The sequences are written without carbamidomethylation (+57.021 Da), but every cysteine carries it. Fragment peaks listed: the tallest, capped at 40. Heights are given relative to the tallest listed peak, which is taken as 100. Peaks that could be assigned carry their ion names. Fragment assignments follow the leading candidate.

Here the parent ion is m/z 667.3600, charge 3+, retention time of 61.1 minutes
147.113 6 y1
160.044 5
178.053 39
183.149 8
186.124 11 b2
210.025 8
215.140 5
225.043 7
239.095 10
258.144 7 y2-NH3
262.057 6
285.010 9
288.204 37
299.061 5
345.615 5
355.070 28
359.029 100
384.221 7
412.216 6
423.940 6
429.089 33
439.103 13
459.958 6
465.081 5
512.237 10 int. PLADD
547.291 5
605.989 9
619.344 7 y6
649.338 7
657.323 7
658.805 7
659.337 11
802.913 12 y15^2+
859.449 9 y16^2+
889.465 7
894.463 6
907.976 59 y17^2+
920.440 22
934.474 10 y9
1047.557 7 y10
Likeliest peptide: GKPLADDQKLSDLGLSSQK
Estimated probability: 90%
Formula: C85H146N24O31 | Calculated mass: 1999.0586 Da | Mass error: -0.2 ppm | Share of listed intensity explained: 24% | Backbone bonds with an ion: 7 of 18 | Protein match: Probable very-long-chain enoyl-CoA reductase art-1 (art-1, Q9N5Y2) | Position in protein: 56-74 | Organism: Caenorhabditis elegans | Precursor neutral mass: 1999.058 Da | Order not fixed by the main ion series: G1-K2, A5-K9, S11-L13, G14-Q18

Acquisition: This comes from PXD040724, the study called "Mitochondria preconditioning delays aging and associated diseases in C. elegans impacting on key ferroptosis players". In terms of species, the sample is from Caenorhabditis elegans. The study asks whether mild iron depletion, through frataxin silencing or the iron chelator bipyridine, protects C. elegans against hypoxia-, age- and proteotoxicity-induced neuromuscular decline, possibly by counteracting ferroptosis. Proteomics of worm lysates was used to examine the mechanism. Recorded for this sample: material: whole worms; extract: tryptic digest of worm lysate. The proteins underwent trypsin digestion. Source instrument: Q Exactive.